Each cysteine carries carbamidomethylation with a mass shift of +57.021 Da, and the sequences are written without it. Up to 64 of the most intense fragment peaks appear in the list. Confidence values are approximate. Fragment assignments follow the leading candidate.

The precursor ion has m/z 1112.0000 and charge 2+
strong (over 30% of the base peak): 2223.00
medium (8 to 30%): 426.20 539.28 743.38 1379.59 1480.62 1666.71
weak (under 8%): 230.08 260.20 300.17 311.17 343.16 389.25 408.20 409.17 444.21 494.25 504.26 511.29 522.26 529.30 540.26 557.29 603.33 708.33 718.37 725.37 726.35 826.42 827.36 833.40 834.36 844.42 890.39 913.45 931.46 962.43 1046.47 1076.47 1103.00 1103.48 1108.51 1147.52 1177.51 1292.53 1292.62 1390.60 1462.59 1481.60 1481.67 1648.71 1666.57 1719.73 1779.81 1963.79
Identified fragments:
y(2) 260.20
y(3) 389.25
y(4) 504.26
y(5) 603.33
y(6) 718.37
y(7) 833.40
y(8) 962.43
y(9) 1076.47
y(10) 1177.51
y(11) 1292.53
y(12) 1379.59
y(13) 1480.62
y(14) 1666.71
y(15) 1779.81
y(15)^2 890.39
b(2) 230.08
b(3) 343.16
b(4) 444.21
b(5) 557.29
b(6) 743.38
b(7) 844.42
b(8) 931.46
b(9) 1046.47
b(10) 1147.52
b(12) 1390.60
b(15) 1719.73
b(17) 1963.79
y(13)-H2O 1462.59
y(14)-H2O 1648.71
b(4)-H2O 426.20
b(5)-H2O 539.28
b(5)-NH3 540.26
b(6)-H2O 725.37
b(6)-NH3 726.35
b(7)-H2O 826.42
b(8)-H2O 913.45
a(5) 529.30
precursor-H2O^2 1103.00
precursor-NH3^2 1103.48
precursor 2223.00
internal LW 300.17
Assignment: DNLTLWTSDTNEDDVDEIK
Est. probability: 99%
Runners-up: none
Modifications: none; Formula: C93H143N23O40; Calculated mass: 2221.9863 Da; Explained intensity: 91%; Cleavages seen: 16 of 18; Measured neutral mass: 2221.985 Da

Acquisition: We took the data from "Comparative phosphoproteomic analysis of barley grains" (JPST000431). The study asks how abscisic acid signalling through protein phosphorylation changes during after-ripening, when barley seed dormancy is lost. Phosphoproteomes of embryos from barley grains were compared. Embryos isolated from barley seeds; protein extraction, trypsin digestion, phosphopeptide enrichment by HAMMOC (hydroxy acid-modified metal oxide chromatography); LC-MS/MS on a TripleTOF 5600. The protease here was trypsin. For these measurements the instrument was TripleTOF 5600.